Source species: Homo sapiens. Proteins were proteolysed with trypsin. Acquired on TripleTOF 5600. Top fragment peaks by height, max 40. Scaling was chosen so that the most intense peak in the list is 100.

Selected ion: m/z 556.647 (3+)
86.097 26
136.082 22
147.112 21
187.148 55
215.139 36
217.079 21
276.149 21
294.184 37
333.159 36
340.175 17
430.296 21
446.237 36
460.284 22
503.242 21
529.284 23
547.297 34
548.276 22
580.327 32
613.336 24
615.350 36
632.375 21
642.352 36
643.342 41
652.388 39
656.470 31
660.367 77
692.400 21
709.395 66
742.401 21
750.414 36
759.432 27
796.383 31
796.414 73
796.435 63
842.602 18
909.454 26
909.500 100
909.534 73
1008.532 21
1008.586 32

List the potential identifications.
TLFANIVLSGGSTLFK
Chance of being right: 99%

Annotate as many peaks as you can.
86.097 Imm-L/I
147.112 y1
187.148 a2
215.139 b2
294.184 y2
446.237 internal-LFAN
529.284 b5-H2O
547.297 b5
632.375 a6
642.352 b6-H2O
643.342 b6-NH3
660.367 b6
709.395 y7
742.401 b7-NH3
759.432 b7
796.414 y8
909.500 y9
1008.586 y10